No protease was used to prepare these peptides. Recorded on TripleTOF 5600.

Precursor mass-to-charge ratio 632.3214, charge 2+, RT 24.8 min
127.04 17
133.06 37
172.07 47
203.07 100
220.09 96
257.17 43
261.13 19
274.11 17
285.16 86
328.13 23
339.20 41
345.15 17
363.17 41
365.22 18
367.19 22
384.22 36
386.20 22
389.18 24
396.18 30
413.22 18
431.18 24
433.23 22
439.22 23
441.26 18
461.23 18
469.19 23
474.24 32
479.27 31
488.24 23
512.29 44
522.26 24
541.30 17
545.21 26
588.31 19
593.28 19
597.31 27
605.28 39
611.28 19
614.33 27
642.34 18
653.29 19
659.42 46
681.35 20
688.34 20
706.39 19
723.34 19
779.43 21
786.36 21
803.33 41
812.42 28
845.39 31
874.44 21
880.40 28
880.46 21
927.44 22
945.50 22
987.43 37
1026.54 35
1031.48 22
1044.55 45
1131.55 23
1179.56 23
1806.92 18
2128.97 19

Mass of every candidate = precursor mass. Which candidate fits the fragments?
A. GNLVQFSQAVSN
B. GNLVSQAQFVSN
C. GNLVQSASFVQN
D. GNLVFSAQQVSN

GNLVQFSQAVSN (A). b and y ions that find a matching peak: 11 for A, 8 for B, 6 for C and 8 for D.

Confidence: high, 99%
Fragment ions: y1 = 133.06 | b2 = 172.07 | y2-NH3 = 203.07 | y2 = 220.09 | a3 = 257.17 | b3 = 285.16 | b4 = 384.22 | internal SQAV = 386.20 | b5 = 512.29 | y6 = 605.28 | b8 = 874.44 | y8 = 880.40 | b9 = 945.50 | b10-H2O = 1026.54 | b10 = 1044.55